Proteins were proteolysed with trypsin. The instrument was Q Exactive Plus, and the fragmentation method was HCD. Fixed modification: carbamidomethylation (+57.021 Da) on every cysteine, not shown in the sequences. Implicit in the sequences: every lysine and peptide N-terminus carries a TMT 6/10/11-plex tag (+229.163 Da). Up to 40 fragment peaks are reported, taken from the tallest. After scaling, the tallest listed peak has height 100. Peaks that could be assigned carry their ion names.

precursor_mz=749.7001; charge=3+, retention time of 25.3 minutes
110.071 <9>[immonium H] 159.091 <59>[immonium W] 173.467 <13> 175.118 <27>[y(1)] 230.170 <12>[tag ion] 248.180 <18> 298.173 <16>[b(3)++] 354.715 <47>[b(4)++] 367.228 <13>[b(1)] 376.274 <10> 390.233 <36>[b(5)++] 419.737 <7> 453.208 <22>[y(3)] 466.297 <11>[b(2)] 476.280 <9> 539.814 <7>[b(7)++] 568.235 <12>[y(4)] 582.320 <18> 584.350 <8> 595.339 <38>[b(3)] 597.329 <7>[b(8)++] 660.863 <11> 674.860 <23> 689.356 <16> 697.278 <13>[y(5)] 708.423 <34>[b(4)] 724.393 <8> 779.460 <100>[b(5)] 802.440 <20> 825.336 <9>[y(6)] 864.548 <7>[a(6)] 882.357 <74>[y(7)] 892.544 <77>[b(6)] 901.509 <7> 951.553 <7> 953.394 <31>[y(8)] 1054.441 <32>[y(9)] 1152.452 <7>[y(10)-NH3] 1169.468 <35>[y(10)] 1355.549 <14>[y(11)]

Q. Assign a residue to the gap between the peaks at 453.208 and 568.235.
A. The distance between the peaks is 115.027, which fits the residue mass of aspartate (D), 115.027.

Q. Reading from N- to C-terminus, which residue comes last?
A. Arginine, symbol R.

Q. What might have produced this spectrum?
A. HVELALWDTAGQEDYDR (almost certain, 99%)